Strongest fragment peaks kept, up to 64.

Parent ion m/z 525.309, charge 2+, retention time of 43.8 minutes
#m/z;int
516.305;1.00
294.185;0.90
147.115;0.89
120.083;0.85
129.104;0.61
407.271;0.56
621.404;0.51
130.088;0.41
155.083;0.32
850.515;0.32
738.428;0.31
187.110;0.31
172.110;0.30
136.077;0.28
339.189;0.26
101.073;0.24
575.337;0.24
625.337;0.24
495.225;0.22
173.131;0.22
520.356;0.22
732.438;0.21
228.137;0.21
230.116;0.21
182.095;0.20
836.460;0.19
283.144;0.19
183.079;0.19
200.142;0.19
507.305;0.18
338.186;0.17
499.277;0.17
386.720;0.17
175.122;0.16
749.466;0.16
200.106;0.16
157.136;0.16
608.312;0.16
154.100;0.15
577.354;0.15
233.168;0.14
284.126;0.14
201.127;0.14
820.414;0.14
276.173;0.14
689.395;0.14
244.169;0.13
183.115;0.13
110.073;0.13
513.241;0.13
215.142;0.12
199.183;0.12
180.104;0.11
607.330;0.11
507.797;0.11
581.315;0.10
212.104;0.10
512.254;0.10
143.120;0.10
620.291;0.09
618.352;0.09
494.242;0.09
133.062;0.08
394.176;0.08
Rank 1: QATQTILFK
Confidence: 0.99
Matched intensity: 61%; Backbone bonds with an ion: 7 of 8; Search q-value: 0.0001
Explained peaks:
- 101.073: a(1)
- 120.083: imm(F)
- 129.104: y(1)-H2O
- 130.088: y(1)-NH3
- 147.115: y(1)
- 172.110: a(2)
- 182.095: b(2)-H2O
- 183.079: b(2)-NH3
- 200.106: b(2)
- 212.104: int TQ-H2O
- 215.142: int TI
- 230.116: int TQ
- 276.173: y(2)-H2O
- 283.144: b(3)-H2O
- 284.126: b(3)-NH3
- 294.185: y(2)
- 407.271: y(3)
- 512.254: b(5)-H2O
- 513.241: b(5)-NH3
- 516.305: prec-H2O^2
- 520.356: y(4)
- 621.404: y(5)
- 625.337: b(6)-H2O
- 732.438: y(6)-NH3
- 738.428: b(7)-H2O
- 749.466: y(6)
- 850.515: y(7)

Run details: Sample conditions: material: bacterial cells; medium: meat simulation medium; time: exponential growth phase. Peptides were produced with trypsin as the protease. Acquisition details: instrument Q Exactive HF-X, fragmentation HCD.